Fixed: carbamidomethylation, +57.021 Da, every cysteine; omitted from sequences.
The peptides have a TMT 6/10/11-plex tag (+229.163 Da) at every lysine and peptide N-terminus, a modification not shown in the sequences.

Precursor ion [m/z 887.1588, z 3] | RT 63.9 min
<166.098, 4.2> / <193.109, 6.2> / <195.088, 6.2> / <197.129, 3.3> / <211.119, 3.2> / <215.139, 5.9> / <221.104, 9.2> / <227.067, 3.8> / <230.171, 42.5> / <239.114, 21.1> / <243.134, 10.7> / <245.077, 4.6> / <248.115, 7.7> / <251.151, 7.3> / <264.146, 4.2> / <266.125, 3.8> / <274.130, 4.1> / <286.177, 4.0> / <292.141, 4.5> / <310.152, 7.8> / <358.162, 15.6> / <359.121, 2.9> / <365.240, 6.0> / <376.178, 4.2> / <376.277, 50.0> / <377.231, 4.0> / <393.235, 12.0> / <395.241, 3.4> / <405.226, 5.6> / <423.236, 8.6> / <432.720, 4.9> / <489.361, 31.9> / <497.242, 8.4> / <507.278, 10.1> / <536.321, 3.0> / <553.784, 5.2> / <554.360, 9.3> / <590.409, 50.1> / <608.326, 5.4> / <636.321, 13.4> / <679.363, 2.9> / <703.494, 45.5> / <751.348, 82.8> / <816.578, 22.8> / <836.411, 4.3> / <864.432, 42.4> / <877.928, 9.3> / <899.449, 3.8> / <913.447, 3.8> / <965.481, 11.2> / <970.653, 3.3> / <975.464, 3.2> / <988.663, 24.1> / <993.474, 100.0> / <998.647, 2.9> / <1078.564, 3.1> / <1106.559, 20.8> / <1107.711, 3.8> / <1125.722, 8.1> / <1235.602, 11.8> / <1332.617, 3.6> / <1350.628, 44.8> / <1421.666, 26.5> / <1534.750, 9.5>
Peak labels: 993.474 is b6; 751.348 is b4; 590.409 is y3; 376.277 is y1; 703.494 is y4; 1350.628 is b9; 230.171 is whole tag; 864.432 is b5; 489.361 is y2; 1421.666 is b10; 988.663 is y7; 816.578 is y5; 239.114 is int(HT); 1106.559 is b7; 358.162 is int(EDL); 636.321 is b3; 393.235 is b1; 1235.602 is b8; 965.481 is a6; 243.134 is int(LE); 507.278 is b2; 1534.750 is b11; 554.360 is y8-H2O++; 877.928 is b13-H2O++; 221.104 is int(HT-H2O); 423.236 is int(AIHT); 1125.722 is y8; 310.152 is int(HTA); 251.151 is int(IH); 365.240 is a1; 215.139 is int(LT); 608.326 is a3; 245.077 is int(ED); 292.141 is int(HTA-H2O); 836.411 is b12++; 286.177 is int(TAI); 913.447 is b14-H2O++; 227.067 is int(ED-H2O); 1107.711 is y8-H2O; 1332.617 is b9-H2O; 970.653 is y7-H2O; 197.129 is int(LT-H2O); 211.119 is int(HT-CO); 975.464 is b6-H2O; 1078.564 is a7; 359.121 is int(NED)
Possible sequences:
1. YNEDLELEDAIHTAILTLK (confidence 99%)
Modified residues: only the fixed ones; Molecular formula: C114[13C]8H197N25[15N]2O38; Precursor mass error: +0.9 ppm; Share of listed intensity explained: 91%; Cleavages seen: 17 of 18; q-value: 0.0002; Protein match: Proteasome subunit alpha type-2 (Psma2, P17220); Residues: 178-196

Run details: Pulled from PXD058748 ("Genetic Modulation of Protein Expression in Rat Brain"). The sample was taken from Rattus norvegicus. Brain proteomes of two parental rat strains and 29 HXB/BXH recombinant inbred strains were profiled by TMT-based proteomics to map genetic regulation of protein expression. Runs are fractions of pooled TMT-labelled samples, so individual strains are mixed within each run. Sample conditions: material: whole brain. Digestion protease: trypsin. Acquisition details: instrument Orbitrap Fusion, fragmentation HCD.